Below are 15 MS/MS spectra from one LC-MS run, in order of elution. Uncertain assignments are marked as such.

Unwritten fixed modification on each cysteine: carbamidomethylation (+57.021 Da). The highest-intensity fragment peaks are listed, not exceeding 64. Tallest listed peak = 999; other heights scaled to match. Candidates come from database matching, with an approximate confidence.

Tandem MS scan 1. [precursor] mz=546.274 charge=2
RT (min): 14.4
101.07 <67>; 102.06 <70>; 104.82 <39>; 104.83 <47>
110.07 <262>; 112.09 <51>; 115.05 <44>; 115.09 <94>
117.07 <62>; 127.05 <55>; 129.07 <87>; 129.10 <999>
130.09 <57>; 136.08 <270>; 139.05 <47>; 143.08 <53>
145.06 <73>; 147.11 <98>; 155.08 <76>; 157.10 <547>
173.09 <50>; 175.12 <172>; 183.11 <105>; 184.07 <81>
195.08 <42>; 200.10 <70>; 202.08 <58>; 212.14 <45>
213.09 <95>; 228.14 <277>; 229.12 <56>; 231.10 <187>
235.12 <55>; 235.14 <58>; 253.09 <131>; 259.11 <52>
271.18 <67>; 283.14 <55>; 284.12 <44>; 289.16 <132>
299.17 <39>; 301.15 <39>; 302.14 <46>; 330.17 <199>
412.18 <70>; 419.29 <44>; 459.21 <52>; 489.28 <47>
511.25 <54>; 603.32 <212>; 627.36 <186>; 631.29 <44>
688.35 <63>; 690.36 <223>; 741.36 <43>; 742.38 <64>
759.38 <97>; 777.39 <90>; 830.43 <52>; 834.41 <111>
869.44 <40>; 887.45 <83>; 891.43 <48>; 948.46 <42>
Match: not identified

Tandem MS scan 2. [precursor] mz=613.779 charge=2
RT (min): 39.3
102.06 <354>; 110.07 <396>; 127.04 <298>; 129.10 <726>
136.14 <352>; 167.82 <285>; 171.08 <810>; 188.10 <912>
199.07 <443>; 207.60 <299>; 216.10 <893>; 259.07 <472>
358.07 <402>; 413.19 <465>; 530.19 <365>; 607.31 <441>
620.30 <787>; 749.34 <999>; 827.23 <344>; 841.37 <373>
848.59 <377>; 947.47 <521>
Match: NTSSTELM(ox)AEK (confidence 0.55)
Ion assignments:
102.06: imm E
129.10: y1-H2O+
188.10: a2+
199.07: b2-NH3+
216.10: b2+
607.31: y5+
947.47: y9-CH4SO+

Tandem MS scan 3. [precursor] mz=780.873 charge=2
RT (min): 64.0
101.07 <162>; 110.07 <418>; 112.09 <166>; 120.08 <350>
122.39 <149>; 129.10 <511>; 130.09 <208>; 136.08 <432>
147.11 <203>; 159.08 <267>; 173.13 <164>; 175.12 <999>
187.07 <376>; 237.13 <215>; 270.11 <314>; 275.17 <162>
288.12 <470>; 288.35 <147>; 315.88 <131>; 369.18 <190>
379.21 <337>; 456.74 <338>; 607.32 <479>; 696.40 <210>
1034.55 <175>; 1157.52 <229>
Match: GETVFDTDEHVRR (confidence 0.90)
Ion assignments:
110.07: imm H
112.09: imm R-NH3
120.08: imm F
159.08: a2+
175.12: y1+
187.07: b2+
237.13: int(HV)
270.11: b3-H2O+
288.12: b3+
369.18: b4-H2O+
456.74: y7++

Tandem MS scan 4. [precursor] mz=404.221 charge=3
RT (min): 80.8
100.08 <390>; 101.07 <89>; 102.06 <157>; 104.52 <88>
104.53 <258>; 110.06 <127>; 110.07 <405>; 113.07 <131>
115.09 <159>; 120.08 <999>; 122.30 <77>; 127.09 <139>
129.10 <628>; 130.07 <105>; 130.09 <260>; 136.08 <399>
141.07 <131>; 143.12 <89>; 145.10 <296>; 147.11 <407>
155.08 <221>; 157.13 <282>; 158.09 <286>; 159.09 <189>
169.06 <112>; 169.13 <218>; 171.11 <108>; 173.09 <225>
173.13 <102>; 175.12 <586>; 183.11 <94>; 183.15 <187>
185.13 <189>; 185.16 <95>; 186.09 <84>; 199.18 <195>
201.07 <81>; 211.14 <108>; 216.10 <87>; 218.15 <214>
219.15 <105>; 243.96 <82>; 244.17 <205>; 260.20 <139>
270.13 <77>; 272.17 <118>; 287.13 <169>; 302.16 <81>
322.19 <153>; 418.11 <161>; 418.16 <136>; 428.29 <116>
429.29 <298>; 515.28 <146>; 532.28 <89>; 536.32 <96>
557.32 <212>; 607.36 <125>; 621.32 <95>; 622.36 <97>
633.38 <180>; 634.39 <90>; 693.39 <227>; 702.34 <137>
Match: no peptide assigned

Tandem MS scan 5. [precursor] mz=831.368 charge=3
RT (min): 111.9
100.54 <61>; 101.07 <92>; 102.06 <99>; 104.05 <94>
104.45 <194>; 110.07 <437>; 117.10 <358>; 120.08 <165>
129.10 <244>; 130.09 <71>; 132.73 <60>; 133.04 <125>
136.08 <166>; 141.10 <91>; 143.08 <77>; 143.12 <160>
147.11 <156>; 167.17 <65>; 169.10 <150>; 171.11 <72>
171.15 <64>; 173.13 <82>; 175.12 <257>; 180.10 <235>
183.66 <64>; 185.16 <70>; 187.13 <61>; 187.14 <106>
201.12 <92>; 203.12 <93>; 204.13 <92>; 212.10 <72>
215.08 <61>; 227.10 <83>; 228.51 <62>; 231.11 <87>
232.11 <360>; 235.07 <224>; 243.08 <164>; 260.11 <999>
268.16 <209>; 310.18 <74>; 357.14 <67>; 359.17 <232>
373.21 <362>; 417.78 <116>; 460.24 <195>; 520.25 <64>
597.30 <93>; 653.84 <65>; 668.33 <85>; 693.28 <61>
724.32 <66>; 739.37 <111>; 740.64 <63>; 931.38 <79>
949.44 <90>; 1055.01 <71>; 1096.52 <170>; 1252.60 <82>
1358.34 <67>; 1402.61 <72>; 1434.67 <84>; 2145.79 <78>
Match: no peptide assigned

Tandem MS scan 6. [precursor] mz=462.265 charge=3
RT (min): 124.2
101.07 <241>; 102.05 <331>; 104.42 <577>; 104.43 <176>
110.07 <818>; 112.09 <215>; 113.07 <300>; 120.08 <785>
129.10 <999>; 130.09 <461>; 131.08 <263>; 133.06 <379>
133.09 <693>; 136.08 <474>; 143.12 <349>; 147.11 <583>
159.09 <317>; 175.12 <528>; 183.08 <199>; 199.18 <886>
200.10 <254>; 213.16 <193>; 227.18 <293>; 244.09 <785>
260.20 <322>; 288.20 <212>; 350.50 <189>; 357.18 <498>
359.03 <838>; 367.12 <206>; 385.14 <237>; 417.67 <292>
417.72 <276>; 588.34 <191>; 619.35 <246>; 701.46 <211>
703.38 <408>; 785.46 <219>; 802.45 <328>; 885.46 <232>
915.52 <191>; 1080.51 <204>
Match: LIDQLVDADRVK (confidence 0.98)
Ion assignments:
101.07: imm Q
112.09: imm R-NH3
129.10: y1-H2O+
130.09: y1-NH3+
147.11: y1+
199.18: a2+
227.18: b2+
357.18: int(IDQ)
588.34: y5+
703.38: y6+
802.45: y7+
915.52: y8+

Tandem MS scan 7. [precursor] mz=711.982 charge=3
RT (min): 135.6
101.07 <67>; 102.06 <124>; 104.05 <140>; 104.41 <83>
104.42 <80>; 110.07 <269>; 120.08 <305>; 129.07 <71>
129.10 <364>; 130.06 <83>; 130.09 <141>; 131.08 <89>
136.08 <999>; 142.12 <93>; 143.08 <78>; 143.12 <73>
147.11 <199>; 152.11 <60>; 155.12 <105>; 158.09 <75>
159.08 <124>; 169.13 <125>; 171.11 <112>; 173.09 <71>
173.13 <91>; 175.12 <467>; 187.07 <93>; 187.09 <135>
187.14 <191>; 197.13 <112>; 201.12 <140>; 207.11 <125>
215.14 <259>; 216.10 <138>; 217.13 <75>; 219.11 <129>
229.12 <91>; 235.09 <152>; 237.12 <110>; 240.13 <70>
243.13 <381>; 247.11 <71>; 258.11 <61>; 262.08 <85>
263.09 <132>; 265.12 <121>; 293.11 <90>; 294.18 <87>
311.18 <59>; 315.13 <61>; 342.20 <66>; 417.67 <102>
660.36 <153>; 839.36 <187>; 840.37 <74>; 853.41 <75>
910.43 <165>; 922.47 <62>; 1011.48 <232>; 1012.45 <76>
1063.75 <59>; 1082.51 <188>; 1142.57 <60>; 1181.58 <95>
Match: unidentified

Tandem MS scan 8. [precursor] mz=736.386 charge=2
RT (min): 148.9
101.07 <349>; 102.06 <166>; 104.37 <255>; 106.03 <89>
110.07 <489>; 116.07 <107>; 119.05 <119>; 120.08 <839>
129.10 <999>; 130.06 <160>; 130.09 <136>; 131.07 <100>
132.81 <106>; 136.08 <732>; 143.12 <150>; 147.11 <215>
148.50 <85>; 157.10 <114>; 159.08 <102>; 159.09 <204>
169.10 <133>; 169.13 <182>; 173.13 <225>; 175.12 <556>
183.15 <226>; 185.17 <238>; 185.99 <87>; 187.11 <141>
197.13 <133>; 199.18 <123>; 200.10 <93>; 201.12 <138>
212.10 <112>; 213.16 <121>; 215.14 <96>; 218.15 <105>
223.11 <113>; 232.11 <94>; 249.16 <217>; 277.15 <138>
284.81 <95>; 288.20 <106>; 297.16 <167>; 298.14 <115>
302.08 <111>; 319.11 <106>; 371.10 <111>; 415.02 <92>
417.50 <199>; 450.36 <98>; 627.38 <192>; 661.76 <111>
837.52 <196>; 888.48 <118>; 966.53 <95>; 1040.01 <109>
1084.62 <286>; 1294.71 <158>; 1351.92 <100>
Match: unknown

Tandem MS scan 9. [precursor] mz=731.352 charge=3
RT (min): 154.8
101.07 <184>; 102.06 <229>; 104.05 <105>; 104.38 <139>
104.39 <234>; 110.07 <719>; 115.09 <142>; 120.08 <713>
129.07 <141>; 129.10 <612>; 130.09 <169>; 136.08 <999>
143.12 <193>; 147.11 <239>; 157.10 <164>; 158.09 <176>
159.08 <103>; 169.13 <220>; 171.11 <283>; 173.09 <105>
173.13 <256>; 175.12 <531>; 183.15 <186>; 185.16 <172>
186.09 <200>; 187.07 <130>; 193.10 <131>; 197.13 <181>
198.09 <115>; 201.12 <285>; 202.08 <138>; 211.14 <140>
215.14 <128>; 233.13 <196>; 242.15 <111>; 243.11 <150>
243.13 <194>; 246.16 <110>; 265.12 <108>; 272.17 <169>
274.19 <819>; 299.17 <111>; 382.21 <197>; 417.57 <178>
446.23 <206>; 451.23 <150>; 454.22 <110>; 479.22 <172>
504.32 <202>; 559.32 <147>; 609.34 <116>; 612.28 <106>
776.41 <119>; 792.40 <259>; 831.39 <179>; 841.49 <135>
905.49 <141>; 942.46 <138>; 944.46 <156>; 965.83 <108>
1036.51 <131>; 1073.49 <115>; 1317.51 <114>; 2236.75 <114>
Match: VSDKDAQSLLEEM(ox)GNLGDVR (confidence 0.70)
Ion assignments:
101.07: imm Q
102.06: imm E
104.05: imm M
158.09: y1-NH3+
175.12: y1+
274.19: y2+
446.23: y4+
559.32: y5+
831.39: b8+
942.46: y9-CH4SO+
944.46: b9+

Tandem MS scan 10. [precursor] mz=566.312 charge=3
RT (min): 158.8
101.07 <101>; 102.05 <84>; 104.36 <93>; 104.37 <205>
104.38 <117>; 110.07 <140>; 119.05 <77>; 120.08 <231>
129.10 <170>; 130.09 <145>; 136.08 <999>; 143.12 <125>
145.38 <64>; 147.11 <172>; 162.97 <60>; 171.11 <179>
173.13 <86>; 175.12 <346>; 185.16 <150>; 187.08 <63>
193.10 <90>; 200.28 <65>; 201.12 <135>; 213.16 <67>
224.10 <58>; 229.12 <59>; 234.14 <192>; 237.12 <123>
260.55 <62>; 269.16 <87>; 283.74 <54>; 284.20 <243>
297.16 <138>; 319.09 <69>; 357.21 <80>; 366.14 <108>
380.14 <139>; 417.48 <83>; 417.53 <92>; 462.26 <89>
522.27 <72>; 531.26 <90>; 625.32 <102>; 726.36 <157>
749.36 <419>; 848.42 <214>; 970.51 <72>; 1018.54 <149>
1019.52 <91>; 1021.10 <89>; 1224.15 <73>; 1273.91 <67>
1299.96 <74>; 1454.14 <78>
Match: no confident match

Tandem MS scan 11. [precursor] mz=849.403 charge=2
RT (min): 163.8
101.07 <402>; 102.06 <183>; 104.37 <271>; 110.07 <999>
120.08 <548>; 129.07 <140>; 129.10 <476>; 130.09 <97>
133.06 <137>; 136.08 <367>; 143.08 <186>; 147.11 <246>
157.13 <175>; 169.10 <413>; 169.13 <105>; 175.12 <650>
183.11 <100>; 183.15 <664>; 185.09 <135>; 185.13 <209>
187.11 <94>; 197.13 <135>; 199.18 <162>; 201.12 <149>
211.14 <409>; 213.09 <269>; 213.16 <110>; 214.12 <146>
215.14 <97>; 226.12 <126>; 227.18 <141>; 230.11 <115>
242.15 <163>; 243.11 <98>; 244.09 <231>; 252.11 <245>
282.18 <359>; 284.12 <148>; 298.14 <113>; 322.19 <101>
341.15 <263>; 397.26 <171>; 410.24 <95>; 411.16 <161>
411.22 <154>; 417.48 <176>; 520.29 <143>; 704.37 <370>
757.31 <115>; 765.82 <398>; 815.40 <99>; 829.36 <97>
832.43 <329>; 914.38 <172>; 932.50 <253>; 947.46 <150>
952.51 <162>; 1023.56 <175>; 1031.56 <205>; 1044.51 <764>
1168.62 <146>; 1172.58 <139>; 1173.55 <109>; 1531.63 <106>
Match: unknown
Seems to contain ions of: HNQTFNSQYHSADPAELPIAQPDQPSPFTR [z=4] - y1+ 175.12, b2+ 252.11, y6+ 704.37, b7+ 829.36, y7+ 832.43, y8+ 947.46, y9+ 1044.51

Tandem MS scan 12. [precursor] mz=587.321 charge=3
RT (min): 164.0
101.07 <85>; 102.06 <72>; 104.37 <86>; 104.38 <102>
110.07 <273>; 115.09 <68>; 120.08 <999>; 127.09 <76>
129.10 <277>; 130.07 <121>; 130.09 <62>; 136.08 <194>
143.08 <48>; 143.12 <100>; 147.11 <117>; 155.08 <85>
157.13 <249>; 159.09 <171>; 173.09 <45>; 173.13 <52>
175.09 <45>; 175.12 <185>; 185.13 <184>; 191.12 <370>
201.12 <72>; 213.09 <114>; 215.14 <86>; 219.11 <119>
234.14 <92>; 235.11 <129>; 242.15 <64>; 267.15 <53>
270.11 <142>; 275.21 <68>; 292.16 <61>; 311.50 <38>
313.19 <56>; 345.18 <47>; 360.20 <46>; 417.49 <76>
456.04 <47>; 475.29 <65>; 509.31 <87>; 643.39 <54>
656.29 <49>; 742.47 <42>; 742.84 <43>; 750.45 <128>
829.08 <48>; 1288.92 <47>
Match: IAGPDLSQDIGAIAYKK (confidence 0.90)
Ion assignments:
101.07: imm Q
129.10: y1-H2O+
130.09: y1-NH3+
136.08: imm Y
147.11: y1+
157.13: a2+
185.13: b2+
242.15: b3+
275.21: y2+
509.31: y4+
750.45: y7+

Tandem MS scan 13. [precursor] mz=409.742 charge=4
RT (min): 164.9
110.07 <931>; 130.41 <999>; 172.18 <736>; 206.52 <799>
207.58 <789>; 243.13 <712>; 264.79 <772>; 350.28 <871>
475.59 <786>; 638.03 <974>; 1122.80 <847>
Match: unassigned

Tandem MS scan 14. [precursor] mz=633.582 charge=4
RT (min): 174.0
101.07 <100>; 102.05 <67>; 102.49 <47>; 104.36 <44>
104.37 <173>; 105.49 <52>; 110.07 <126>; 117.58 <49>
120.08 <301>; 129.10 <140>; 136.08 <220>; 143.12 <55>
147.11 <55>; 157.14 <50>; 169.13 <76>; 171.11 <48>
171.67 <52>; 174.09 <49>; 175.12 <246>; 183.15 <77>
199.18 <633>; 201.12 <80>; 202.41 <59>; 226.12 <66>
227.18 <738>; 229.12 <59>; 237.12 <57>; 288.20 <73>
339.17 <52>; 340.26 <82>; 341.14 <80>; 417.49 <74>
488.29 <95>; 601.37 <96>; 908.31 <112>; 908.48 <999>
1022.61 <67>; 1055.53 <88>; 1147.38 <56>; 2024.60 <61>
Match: unidentified

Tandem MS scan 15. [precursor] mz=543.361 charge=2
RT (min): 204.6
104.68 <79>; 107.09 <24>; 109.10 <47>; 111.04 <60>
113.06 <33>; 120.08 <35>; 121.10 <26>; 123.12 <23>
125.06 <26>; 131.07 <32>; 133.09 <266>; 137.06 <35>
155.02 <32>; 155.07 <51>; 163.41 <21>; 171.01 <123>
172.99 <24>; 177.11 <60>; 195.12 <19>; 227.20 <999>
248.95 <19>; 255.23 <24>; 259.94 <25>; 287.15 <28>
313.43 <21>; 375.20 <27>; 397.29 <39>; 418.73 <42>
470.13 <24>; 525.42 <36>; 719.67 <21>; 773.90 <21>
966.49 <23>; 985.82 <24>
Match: not identified

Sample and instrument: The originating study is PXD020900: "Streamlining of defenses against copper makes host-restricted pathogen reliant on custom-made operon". Sample organism: Bordetella bronchiseptica. Experimental condition: material: cells; medium: Stainer-Scholte medium. The digest was prepared with trypsin. MS instrument: Q Exactive.